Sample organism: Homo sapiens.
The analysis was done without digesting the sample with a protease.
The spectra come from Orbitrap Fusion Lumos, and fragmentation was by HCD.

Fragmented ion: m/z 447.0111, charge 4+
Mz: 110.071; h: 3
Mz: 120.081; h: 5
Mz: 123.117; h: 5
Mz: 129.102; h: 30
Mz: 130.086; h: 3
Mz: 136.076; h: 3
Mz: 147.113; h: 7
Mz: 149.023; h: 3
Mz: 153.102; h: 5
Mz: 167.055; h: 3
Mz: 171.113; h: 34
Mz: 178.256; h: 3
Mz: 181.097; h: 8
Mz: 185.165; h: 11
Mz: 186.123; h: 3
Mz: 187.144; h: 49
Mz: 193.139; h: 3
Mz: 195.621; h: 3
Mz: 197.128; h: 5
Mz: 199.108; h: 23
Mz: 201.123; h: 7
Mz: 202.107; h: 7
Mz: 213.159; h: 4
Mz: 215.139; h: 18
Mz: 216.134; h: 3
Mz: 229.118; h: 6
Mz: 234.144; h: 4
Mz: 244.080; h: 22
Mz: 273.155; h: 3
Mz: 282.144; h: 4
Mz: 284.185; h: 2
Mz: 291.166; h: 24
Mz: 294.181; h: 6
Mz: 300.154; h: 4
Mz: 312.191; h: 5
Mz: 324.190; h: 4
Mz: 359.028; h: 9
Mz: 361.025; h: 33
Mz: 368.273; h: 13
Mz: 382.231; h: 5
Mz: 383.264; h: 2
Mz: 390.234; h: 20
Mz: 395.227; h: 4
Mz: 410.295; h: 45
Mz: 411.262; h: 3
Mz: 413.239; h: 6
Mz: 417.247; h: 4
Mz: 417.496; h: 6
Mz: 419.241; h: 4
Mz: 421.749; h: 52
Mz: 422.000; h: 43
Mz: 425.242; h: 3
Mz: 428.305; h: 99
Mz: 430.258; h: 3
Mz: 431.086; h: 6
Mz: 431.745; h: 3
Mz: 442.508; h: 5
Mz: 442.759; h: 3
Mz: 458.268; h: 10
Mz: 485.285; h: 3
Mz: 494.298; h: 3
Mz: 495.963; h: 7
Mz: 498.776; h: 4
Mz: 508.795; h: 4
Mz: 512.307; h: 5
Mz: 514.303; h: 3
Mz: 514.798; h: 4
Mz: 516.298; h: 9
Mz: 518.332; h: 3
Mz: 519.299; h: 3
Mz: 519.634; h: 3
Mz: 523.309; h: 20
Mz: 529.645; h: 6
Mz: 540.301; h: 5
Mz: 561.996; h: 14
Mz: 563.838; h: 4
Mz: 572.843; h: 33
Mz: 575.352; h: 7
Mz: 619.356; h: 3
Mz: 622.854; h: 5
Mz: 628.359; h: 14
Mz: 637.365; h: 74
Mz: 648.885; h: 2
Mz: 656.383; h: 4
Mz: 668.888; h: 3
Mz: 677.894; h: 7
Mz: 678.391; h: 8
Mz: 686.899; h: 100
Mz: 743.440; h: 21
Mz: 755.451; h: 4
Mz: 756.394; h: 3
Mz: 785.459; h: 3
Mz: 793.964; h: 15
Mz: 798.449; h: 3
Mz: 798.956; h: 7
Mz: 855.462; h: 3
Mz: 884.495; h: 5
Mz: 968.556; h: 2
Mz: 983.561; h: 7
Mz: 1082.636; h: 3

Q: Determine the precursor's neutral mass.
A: 1784.015 Da; that is (m/z − 1.00728) times 4.

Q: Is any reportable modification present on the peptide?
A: No.

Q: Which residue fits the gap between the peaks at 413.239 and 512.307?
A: The gap is 99.068, which matches valine (V), residue mass 99.068.

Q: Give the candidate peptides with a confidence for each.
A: TPTLVEVSRNLGKVGSK (0.99)

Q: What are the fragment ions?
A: 129.102 (y1-H2O); 130.086 (y1-NH3); 147.113 (y1); 171.113 (a2); 181.097 (b2-H2O); 185.165 (internal-LV-CO); 186.123 (internal-GK); 187.144 (internal-TL-CO); 195.621 (y4²⁺); 197.128 (internal-TL-H2O); 199.108 (b2); 201.123 (internal-VE-CO); 213.159 (internal-LV); 215.139 (internal-TL); 216.134 (y2-H2O); 229.118 (internal-VE); 234.144 (y2); 273.155 (y3-H2O); 282.144 (b3-H2O); 291.166 (y3); 294.181 (internal-PTL-H2O); 300.154 (b3); 312.191 (internal-PTL); 382.231 (y11³⁺); 390.234 (y4); 395.227 (b4-H2O); 411.262 (internal-PTLV); 413.239 (b4); 421.749 (y16⁴⁺); 422.000 (y16⁴⁺ 13C); 425.242 (y12³⁺); 442.508 (precursor-H2O⁴⁺); 442.759 (precursor-NH3⁴⁺); 458.268 (y13³⁺); 494.298 (b5-H2O); 495.963 (y14³⁺); 512.307 (b5); 514.303 (y10-H2O²⁺); 514.798 (y10-NH3²⁺); 518.332 (y5); 523.309 (y10²⁺); 529.645 (y15³⁺); 540.301 (b10-H2O²⁺); 561.996 (y16³⁺); 563.838 (y11-H2O²⁺); 572.843 (y11²⁺); 575.352 (y6); 628.359 (y12-H2O²⁺); 637.365 (y12²⁺); 677.894 (y13-H2O²⁺); 678.391 (y13-NH3²⁺); 686.899 (y13²⁺); 743.440 (y14²⁺); 785.459 (y8-NH3); 793.964 (y15²⁺)